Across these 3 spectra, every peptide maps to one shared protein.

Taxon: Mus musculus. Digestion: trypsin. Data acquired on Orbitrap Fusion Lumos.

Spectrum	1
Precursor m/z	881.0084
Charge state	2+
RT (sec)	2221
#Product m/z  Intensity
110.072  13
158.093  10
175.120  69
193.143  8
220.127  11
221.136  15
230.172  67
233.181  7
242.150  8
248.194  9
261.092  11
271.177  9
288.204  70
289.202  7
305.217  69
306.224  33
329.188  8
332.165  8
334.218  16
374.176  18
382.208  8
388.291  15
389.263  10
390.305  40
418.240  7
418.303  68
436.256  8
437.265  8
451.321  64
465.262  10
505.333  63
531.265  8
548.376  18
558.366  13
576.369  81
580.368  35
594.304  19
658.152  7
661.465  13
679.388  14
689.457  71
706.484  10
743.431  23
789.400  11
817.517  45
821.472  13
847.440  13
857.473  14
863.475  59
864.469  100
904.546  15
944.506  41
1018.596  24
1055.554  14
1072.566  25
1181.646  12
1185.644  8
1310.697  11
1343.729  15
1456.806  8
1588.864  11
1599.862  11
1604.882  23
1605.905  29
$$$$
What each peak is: 576.369 is b3+; 689.457 is b4+; 305.217 is whole tag; 418.303 is b1+; 451.321 is y1+; 505.333 is b2+; 817.517 is b5+; 944.506 is y5+; 390.305 is a1+; 580.368 is y2+; 1072.566 is y6+; 1018.596 is b7+; 743.431 is y3+; 548.376 is a3+; 904.546 is b6+; 1343.729 is y9+; 1055.554 is y6-NH3+; 857.473 is y4+; 558.366 is b3-H2O+; 661.465 is a4+; 1181.646 is b8+; 1310.697 is b9+; 242.150 is internal LQ; 1185.644 is y7+
Shortlist:
* [+304.2071]-LSALQSNYEK[+304.2071] 0.99

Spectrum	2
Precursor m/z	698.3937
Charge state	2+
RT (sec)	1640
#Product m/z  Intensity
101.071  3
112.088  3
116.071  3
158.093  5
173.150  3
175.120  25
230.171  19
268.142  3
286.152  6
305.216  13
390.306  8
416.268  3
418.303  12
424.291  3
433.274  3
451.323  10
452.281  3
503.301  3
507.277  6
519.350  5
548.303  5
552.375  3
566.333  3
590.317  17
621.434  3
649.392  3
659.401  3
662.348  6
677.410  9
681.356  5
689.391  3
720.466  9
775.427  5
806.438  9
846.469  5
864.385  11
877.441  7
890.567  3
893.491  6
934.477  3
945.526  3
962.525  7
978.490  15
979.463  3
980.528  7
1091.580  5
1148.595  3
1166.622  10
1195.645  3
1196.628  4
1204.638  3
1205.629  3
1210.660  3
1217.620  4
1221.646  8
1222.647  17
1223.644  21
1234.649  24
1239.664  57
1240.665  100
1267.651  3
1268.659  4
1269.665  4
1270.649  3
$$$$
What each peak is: 175.120 is y1+; 590.317 is y5+; 978.490 is y9+; 305.216 is whole tag; 418.303 is b1+; 677.410 is b4+; 1221.646 is b9+; 390.306 is a1+; 877.441 is y8+; 980.528 is b7+; 962.525 is b7-H2O+; 286.152 is y2-NH3+; 893.491 is b6+; 519.350 is b2+; 158.093 is y1-NH3+; 112.088 is immonium R-NH3; 689.391 is prec-H2O++; 503.301 is y4+; 101.071 is immonium Q; 416.268 is y3+; 659.401 is b4-H2O+; 1204.638 is b9-NH3+
Shortlist:
* [+304.2071]-LTASESSLQR 0.99

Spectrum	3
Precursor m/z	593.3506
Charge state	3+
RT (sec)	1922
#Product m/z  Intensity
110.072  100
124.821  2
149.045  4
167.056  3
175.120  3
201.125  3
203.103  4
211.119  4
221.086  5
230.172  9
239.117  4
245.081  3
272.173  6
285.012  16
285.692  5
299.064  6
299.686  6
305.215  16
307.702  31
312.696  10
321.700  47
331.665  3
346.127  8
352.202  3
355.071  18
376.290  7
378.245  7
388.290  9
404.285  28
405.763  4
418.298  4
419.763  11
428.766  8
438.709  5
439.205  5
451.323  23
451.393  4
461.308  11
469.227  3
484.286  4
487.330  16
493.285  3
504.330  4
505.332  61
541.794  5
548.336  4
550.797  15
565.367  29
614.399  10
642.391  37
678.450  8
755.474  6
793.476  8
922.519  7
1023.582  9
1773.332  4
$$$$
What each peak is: 110.072 is immonium H; 505.332 is b2+; 321.700 is b3++; 642.391 is b3+; 565.367 is y2+; 404.285 is b1+; 451.323 is y1+; 305.215 is whole tag; 550.797 is b7++; 419.763 is b5-H2O++; 614.399 is a3+; 312.696 is b3-H2O++; 678.450 is y3+; 793.476 is y4+; 428.766 is b5++; 346.127 is internal TED; 378.245 is b4++; 376.290 is a1+; 922.519 is y5+; 755.474 is b4+; 541.794 is b7-H2O++; 211.119 is internal TH-CO; 548.336 is y2-NH3+; 484.286 is b6-H2O++; 239.117 is internal TH; 352.202 is internal THL; 493.285 is b6++
Shortlist:
* [+304.2071]-VTHLTEDLNK[+304.2071] 0.99

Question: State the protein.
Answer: Early endosome antigen 1 (Eea1, Q8BL66).

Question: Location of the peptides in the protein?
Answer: VTHLTEDLNK (193-202), LTASESSLQR (353-362), LSALQSNYEK (1014-1023).

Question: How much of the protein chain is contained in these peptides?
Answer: Out of 1411 residues, 30; that is 2%.